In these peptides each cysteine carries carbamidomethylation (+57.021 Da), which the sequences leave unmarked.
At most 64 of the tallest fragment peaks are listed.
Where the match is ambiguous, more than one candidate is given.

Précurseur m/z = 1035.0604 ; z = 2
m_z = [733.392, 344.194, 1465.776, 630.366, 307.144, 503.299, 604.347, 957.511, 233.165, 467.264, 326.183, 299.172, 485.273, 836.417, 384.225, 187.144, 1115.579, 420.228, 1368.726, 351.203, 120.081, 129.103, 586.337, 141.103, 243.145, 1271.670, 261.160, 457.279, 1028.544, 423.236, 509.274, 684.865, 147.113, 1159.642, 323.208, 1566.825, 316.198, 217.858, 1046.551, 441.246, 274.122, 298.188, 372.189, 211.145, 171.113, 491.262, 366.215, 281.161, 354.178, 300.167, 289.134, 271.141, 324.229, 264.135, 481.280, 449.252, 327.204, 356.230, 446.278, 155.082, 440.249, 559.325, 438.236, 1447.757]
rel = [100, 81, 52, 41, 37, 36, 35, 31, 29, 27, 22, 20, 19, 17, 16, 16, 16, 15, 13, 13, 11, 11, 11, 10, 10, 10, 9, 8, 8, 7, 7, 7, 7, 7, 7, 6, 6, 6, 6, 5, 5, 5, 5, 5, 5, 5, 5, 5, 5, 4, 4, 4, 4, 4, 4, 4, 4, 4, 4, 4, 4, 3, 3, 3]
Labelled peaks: {"imm(F)": 120.081, "y1-H2O": 129.103, "y1": 147.113, "int PG": 155.082, "int PL": 211.145, "a2": 233.165, "b2": 261.160, "int LC": 274.122, "y2-H2O": 289.134, "y2": 307.144, "int K[+114.0429]T-CO": 316.198, "int PLL": 324.229, "int K[+114.0429]T-H2O": 326.183, "int K[+114.0429]T": 344.194, "int PPGV": 351.203, "int IK[+114.0429]": 356.230, "y3": 420.228, "int K[+114.0429]TP-H2O": 423.236, "int PPGVS": 438.236, "int K[+114.0429]TP": 441.246, "int IK[+114.0429]T": 457.279, "b3": 503.299, "int PPGVSA": 509.274, "b4-H2O": 586.337, "b4": 604.347, "y5": 630.366, "y13(2+)": 684.865, "y14(2+)": 733.392, "y8": 957.511, "y9": 1028.544, "y10": 1115.579, "y12": 1271.670, "y13": 1368.726, "y14-H2O": 1447.757, "y14": 1465.776, "y15": 1566.825}
Candidate sequences:
* FIK[+114.0429]TPPGVSAPTEPLLCK - 99%
Mods: a diglycine remnant of ubiquitin on K3 | Calculated monoisotopic mass: 2068.1027 Da | Mass error: +1.7 ppm | Bonds covered: 12 of 17 | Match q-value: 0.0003 | Protein match: RNA-binding motif, single-stranded-interacting protein 1 (RBMS1, P29558) | Residues: 205-222 | Stretches of unproven order: F1-I2, G7-V8, P11-E13, P14-L15

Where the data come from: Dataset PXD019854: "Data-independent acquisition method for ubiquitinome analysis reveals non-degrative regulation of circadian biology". The biological material was derived from Homo sapiens. Conditions of this sample: strain: U2OS; material: cells; treatment: MG132 (proteasome inhibitor); dose: 10 µM; time: 4 h; medium: DMEM with 10% fetal bovine serum; extract: diGly (K-ε-GG) antibody enrichment; fraction: pool P2. The digestion used trypsin. These are HCD spectra acquired on Q Exactive.